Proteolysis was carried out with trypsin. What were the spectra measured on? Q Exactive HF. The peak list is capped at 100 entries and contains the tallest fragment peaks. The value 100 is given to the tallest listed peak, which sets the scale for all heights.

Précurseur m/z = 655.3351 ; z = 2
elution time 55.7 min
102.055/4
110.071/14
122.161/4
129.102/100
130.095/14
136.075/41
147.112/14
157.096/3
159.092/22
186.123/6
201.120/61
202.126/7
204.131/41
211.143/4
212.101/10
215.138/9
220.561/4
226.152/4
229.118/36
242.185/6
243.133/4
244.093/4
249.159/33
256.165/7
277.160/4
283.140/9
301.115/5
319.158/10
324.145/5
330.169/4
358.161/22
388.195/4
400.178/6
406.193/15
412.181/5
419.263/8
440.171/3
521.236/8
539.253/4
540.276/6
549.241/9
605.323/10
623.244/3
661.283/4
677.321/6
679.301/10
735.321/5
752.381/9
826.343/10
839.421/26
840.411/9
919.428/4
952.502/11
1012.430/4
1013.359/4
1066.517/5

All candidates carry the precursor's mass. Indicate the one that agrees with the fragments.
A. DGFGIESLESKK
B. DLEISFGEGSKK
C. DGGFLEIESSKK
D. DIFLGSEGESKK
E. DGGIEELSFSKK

Best fit: B
Count the b and y ions that match: 1 for A, 8 for B, 1 for C, 2 for D and 1 for E.

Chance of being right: 99%
Labelled peaks: 147.112 y1+ +K | 419.263 y4+ +GSK | 605.323 y6+ +GE | 752.381 y7+ +F | 839.421 y8+ +S | 952.502 y9+ +I | 229.118 b2+ +DL | 358.161 b3+ +E | 129.102 y1-H2O+ | 540.276 b5-H2O+ | 201.120 a2+ | 330.169 a3+ | 244.093 int(GEG) | 102.055 Imm-E